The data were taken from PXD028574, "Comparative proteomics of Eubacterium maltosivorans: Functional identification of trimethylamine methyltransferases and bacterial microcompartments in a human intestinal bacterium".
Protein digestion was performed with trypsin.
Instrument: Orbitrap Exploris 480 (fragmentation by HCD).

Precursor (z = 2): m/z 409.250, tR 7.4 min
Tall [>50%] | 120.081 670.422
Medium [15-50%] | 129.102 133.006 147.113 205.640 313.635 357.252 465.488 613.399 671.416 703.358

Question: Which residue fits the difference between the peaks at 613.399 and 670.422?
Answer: That is a gap of 57.023, so it matches glycine (G) (residue mass 57.021).

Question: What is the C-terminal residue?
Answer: Lysine (K).

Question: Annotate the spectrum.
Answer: 147.113 y1 +K; 357.252 y3 +PI; 613.399 y5 +KQ; 670.422 y6 +G; 129.102 y1-H2O; 120.081 immonium F

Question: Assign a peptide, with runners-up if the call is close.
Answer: FGKQPIK
Estimated probability: 98%

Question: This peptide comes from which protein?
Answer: Pyruvate:ferredoxin oxidoreductase (nifJ, A0A4P9C5U9), residues 469 to 475.